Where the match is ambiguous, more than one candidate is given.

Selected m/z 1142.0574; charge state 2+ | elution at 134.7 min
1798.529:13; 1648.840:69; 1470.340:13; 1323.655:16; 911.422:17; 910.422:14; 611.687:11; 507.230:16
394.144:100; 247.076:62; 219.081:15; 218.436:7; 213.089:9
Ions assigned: y(8) at 910.422; y(12) at 1323.655; y(15) +PDL at 1648.840; b(2) +DM at 247.076; b(3) +F at 394.144; b(4) +L at 507.230; a(2) at 219.081; PD internal at 213.089
Possible identities: {"DMFLQPDLNSLVDFSTANQK": "probable, 90%"}
Modifications: none | Precursor mass error: +5.0 ppm | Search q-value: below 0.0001 | Source protein: Myb-binding protein 1A (Mybbp1a, Q7TPV4) | Protein positions: 410-429 | Residues the ladder does not order: D1-M2, P6-L8, N9-V12, D13-K20

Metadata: The specimen is from Mus musculus. Sample details: strain: F9; tumor type: teratocarcinoma; extract: membrane-enriched fraction. Digested with trypsin. Peptides were fragmented with HCD and the spectra were recorded on Q Exactive.